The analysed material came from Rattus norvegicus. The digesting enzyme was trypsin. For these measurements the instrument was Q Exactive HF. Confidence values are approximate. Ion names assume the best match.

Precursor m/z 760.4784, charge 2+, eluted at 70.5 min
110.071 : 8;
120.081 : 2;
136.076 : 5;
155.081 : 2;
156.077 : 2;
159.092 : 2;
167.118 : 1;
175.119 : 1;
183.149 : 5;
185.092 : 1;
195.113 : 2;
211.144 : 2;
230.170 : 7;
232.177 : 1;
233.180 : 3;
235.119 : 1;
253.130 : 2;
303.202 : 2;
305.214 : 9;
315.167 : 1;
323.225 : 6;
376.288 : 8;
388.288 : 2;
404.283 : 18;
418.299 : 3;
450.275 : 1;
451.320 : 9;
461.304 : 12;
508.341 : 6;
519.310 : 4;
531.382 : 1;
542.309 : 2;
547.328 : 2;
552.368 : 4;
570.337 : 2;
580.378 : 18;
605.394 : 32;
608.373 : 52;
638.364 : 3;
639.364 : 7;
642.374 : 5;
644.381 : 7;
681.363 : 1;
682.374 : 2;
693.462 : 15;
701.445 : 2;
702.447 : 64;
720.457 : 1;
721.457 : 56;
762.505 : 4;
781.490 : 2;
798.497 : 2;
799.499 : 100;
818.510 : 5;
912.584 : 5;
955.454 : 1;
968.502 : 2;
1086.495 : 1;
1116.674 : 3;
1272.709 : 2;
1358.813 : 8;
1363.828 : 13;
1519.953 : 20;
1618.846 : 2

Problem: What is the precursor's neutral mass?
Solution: With 1.00728 as the proton mass, (m/z − 1.00728) × 2 = 1518.942 Da.

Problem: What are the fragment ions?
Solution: 120.081 -> immonium F, 155.081 -> PG internal, 167.118 -> PP-CO internal, 183.149 -> LP-CO internal, 195.113 -> PP internal, 211.144 -> LP internal, 305.214 -> whole tag, 376.288 -> a_1, 404.283 -> b_1, 451.320 -> y_1, 461.304 -> b_2, 508.341 -> y_2, 580.378 -> a_3, 605.394 -> y_3, 608.373 -> b_3, 693.462 -> a_4, 702.447 -> y_4, 721.457 -> b_4, 799.499 -> y_5, 818.510 -> b_5, 912.584 -> y_6, 1116.674 -> y_8, 1519.953 -> parent

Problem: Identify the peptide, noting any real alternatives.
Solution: (+304.21)-VGFLPPPGK(+304.21) - almost certain, 99%